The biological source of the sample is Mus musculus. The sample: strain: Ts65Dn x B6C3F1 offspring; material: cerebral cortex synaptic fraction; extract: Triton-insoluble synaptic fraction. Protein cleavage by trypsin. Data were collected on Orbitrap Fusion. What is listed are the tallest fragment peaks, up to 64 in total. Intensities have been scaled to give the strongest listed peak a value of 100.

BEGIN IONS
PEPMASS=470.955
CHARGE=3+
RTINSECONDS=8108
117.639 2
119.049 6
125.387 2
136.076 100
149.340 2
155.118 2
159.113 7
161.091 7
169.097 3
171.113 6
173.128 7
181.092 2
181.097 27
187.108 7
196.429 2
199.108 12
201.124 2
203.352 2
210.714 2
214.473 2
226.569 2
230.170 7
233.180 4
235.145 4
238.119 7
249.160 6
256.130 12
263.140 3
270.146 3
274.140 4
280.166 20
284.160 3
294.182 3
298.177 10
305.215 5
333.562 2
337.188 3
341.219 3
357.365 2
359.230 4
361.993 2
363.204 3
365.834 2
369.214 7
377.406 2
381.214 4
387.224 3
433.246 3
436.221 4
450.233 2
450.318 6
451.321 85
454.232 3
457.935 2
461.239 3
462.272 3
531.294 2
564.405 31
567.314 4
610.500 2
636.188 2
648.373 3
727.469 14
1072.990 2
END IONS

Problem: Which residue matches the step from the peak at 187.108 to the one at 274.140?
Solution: For a gap of 87.032, the match is serine (S), with residue mass 87.032.

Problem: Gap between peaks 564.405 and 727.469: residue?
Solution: The interval measures 163.064 and matches tyrosine (Y), residue mass 163.063.

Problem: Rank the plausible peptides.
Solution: VSSLPTVYLK[TMTpro]
Conf.: 0.99
Could also be: none

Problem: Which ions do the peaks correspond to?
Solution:
mz,ion
451.321,y1
564.405,y2
727.469,y3
187.108,b2
274.140,b3
387.224,b4
169.097,b2-H2O
256.130,b3-H2O
369.214,b4-H2O
567.314,b6-H2O
159.113,a2
359.230,a4
171.113,PT-CO internal
173.128,SL-CO internal
181.097,PT-H2O internal
199.108,PT internal
201.124,SL internal
235.145,VY-CO internal
263.140,VY internal
280.166,SLP-H2O internal
298.177,SLP internal
461.239,PTVY internal
136.076,Y immonium
305.215,whole tag

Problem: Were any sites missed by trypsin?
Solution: No site was missed.

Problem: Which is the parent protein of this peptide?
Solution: Cathepsin D (Ctsd, P18242), residues 330 to 339; number of other genes with the same peptide: 1.

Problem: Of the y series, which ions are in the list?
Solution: y1, y2 and y3.

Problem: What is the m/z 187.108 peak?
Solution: The signal at m/z 187.108 corresponds to b2, namely the first 2 residues (VS), charge 1+.